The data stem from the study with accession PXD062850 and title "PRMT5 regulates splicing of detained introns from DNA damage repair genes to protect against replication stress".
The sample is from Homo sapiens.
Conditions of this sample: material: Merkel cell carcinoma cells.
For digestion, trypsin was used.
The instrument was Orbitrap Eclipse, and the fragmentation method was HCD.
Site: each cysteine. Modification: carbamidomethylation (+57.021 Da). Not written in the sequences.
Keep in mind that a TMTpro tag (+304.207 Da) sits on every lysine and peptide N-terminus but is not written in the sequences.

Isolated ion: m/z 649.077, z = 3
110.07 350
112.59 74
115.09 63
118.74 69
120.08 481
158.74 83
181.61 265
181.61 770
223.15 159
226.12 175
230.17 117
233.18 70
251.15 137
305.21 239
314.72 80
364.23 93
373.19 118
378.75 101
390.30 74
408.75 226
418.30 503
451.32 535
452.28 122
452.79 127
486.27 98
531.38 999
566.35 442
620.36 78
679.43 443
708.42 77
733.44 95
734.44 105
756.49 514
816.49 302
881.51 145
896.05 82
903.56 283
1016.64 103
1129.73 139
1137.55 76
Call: LLPQFLLHLDK - 99%
Calculated mass: 1944.2057 Da | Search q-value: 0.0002 | Taxon: Homo sapiens | Order not shown by the fragments: P3-Q4
Annotation: 451.32 (y1+); 566.35 (y2+); 679.43 (y3+); 816.49 (y4+); 408.75 (y4++); 418.30 (b1+); 531.38 (b2+); 756.49 (b4+); 903.56 (b5+); 1016.64 (b6+); 1129.73 (b7+); 390.30 (a1+); 223.15 (int LH-CO); 226.12 (int PQ); 251.15 (int LH); 364.23 (int LLH); 373.19 (int PQF); 486.27 (int LPQF); 110.07 (H immonium); 120.08 (F immonium); 305.21 (tag ion)